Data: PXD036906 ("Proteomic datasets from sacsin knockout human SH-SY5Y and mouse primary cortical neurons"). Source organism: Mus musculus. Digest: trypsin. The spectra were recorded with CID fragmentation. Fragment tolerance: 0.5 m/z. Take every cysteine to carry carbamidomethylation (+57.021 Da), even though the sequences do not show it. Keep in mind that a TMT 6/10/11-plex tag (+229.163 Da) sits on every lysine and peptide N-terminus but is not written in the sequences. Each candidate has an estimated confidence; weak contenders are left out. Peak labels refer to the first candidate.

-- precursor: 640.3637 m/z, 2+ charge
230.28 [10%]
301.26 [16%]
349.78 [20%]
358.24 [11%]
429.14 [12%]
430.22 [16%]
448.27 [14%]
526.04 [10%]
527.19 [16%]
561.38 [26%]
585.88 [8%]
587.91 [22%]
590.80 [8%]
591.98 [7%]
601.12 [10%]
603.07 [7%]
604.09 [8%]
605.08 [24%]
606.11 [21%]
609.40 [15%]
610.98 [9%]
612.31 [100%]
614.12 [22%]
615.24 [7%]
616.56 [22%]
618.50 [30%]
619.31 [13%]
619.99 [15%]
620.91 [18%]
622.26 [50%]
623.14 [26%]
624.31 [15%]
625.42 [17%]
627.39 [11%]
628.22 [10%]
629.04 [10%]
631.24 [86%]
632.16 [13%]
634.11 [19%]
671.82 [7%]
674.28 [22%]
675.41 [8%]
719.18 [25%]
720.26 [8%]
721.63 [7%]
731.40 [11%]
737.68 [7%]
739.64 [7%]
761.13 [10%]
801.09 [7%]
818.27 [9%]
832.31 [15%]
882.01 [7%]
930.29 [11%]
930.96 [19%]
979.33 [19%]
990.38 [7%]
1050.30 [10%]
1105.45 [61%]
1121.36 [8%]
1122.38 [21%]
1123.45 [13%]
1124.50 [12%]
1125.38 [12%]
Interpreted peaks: 606.11 (y6) | 719.18 (y7) | 832.31 (y8) | 979.33 (y9) | 448.27 (b2) | 674.28 (b4) | 731.40 (b5) | 818.27 (b6) | 990.38 (b8) | 1105.45 (b9) | 430.22 (b2-H2O) | 631.24 (precursor-H2O^2) | 675.41 (b4 isotope) | 720.26 (y7 isotope)
ID: AFLLGSTADR
Chance of being right: 99%
Mods: only the fixed ones
Molecular formula: C54[13C]4H95N14[15N]O17
Calculated mass: 1278.7135 Da
Matched intensity: 29%
Cleavages seen: 8 of 9
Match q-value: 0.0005
Species: Mus musculus
Residues the ladder does not order: T7-A8